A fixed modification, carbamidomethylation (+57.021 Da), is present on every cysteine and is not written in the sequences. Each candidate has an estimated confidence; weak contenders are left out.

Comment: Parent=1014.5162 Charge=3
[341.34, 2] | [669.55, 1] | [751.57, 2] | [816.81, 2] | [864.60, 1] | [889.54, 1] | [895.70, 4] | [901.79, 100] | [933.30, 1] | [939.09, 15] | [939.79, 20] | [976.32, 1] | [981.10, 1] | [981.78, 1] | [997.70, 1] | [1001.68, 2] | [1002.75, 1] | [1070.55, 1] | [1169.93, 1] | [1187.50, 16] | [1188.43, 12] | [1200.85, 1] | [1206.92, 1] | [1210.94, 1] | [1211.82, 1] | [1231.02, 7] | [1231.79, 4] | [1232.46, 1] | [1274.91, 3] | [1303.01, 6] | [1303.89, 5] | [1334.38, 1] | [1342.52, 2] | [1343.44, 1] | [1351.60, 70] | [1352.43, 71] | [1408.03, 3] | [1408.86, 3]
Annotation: [(939.09, "y25+++"), (1187.50, "y20++"), (1231.02, "y21++"), (1303.01, "y23++"), (1342.52, "y24-H2O++"), (1351.60, "y24++"), (1408.03, "y25++")]
Candidate sequences:
- INLPGSSPWETLDFGDVVLHLFTAEQR (confidence 0.90)
Modified residues: none
Chemical formula: C139H209N35O42
Intensity explained: 32%
Cleavages seen: 5 of 26
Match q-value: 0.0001
Protein match: Uncharacterized protein (CHLRE_03g205600v5, A0A2K3DZ16)
Protein positions: 144-170
Species: Chlamydomonas reinhardtii

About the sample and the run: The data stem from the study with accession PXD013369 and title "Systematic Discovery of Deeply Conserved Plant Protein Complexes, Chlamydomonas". Source species: Chlamydomonas reinhardtii. Sample conditions: run type: fraction series; material: whole cells; fraction: 50. Digestion protease: trypsin. The peptide ions were fragmented by CID. Fragment m/z values are accurate only to about 0.5.